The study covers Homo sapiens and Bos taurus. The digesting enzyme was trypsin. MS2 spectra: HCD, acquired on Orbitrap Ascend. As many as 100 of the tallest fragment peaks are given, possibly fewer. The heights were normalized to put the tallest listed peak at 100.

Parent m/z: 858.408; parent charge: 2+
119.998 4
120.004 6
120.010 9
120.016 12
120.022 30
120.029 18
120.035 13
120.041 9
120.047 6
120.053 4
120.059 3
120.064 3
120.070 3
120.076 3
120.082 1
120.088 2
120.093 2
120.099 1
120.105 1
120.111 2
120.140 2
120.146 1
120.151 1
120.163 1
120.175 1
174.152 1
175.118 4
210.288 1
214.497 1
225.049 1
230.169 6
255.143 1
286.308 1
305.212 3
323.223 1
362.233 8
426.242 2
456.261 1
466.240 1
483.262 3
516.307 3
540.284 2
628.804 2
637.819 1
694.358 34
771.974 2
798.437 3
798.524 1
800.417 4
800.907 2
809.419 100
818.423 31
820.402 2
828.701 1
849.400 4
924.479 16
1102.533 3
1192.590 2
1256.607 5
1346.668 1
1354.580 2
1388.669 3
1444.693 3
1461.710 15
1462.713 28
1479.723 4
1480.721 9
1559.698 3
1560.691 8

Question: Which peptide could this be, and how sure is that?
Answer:
* [+304.2071]-GPGPGQGS[+79.9663]PGGGPGPR | 99%

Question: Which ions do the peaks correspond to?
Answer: 175.118 [y1+] | 255.143 [y2-NH3+] | 305.212 [whole tag] | 362.233 [b1+] | 426.242 [y4+] | 466.240 [y5-NH3+] | 483.262 [y5+] | 516.307 [b3+] | 540.284 [y6+] | 628.804 [y15-H3PO4++] | 694.358 [y8+] | 798.437 [b6+] | 809.419 [prec-H3PO4++] | 820.402 [y10-H3PO4+] | 849.400 [prec-H2O++] | 924.479 [b8-H3PO4+] | 1102.533 [y13-H3PO4+] | 1192.590 [b12-H3PO4+] | 1256.607 [y15-H3PO4+] | 1346.668 [b14-H3PO4+] | 1354.580 [y15+]

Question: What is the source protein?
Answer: Probable tRNA (uracil-O(2)-)-methyltransferase (TRMT44, Q8IYL2, Homo sapiens), residues 71 to 86.

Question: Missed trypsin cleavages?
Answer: The peptide contains none.

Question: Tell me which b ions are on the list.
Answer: b1, b3 and b6.